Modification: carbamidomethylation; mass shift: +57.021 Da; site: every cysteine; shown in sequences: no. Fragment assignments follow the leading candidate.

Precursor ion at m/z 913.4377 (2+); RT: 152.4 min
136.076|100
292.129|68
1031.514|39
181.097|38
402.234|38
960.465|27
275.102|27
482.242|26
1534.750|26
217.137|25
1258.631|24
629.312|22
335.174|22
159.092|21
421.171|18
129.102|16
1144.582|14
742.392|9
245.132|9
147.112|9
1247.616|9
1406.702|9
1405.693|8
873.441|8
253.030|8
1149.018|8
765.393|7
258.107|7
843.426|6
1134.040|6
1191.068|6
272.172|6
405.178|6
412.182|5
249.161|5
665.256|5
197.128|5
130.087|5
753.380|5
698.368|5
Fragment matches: 147.112 -> y1 +K, 335.174 -> y3 +GM, 482.242 -> y4 +F, 629.312 -> y5 +F, 742.392 -> y6 +L, 873.441 -> y7 +M, 960.465 -> y8 +S, 1031.514 -> y9 +A, 1144.582 -> y10 +L, 1258.631 -> y11 +N, 1405.693 -> y12 +F, 1534.750 -> y13 +E, 292.129 -> b2 +YQ, 421.171 -> b3 +E, 129.102 -> y1-H2O, 130.087 -> y1-NH3, 275.102 -> b2-NH3, 665.256 -> b5-NH3, 217.137 -> int. ML-CO, 245.132 -> int. ML, 258.107 -> int. QE, 405.178 -> int. QEF, 136.076 -> imm Y, 1406.702 -> y12 M+1
Suggested sequence: YQEFNLASMLFFGMK 99%
Modifications: none
Elemental formula: C86H124N18O22S2
Monoisotopic mass: 1824.8579 Da
Precursor error: +1.6 ppm
Intensity explained: 75%
Backbone bonds with an ion: 12 of 14
Protein match: ATP synthase subunit gamma (NEMVEDRAFT_v1g239595, A7RNI6)
Residues: 227-241
Measured neutral mass: 1824.861 Da
Termini: one end was not made by the enzyme
Stretches of unproven order: Y1-Q2, G13-M14

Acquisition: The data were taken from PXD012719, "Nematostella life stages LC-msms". The sample derives from Nematostella vectensis. Digest: trypsin. The peptide ions were fragmented by HCD; the mass spectrometer was Q Exactive.